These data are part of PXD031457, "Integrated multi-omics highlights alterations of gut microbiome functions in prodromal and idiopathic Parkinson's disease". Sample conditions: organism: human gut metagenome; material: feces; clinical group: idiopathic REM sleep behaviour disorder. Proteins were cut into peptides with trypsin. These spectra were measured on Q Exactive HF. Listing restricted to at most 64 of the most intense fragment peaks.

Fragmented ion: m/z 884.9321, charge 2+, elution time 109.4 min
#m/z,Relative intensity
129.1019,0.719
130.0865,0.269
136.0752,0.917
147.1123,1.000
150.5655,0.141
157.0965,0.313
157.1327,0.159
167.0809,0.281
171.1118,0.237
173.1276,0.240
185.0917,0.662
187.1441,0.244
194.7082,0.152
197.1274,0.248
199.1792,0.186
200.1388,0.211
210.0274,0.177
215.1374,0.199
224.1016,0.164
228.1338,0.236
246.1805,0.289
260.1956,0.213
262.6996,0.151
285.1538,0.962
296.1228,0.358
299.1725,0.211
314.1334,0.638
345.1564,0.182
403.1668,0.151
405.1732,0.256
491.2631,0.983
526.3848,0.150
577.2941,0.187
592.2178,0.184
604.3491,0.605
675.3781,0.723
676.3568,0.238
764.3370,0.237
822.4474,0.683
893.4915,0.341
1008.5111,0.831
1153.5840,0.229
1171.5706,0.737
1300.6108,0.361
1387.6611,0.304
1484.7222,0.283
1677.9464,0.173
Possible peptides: {"LGNPSQ[Deamidated]YDAFAINMVK": 0.99}
Molecular formula: C79H121N19O25S
Theoretical neutral mass: 1767.8502 Da
Precursor mass error: -0.3 ppm
Measured neutral mass: 1767.850 Da
Residues the ladder does not order: L1-G2, N13-M14
Assignments: 129.1019 -> y1-H2O, 130.0865 -> y1-NH3, 136.0752 -> immonium Y, 147.1123 -> y1, 157.0965 -> PS-CO internal, 167.0809 -> PS-H2O internal, 171.1118 -> b2, 185.0917 -> PS internal, 200.1388 -> IN-CO internal, 228.1338 -> IN internal, 246.1805 -> y2, 285.1538 -> b3, 296.1228 -> PSQ[Deamidated]-H2O internal, 299.1725 -> AIN internal, 314.1334 -> PSQ[Deamidated] internal, 345.1564 -> NMV internal, 405.1732 -> DAFA internal, 491.2631 -> y4, 577.2941 -> y10-H2O^2+, 592.2178 -> PSQ[Deamidated]YD internal, 604.3491 -> y5, 675.3781 -> y6, 822.4474 -> y7, 893.4915 -> y8, 1008.5111 -> y9, 1153.5840 -> y10-H2O, 1171.5706 -> y10, 1300.6108 -> y11, 1387.6611 -> y12, 1484.7222 -> y13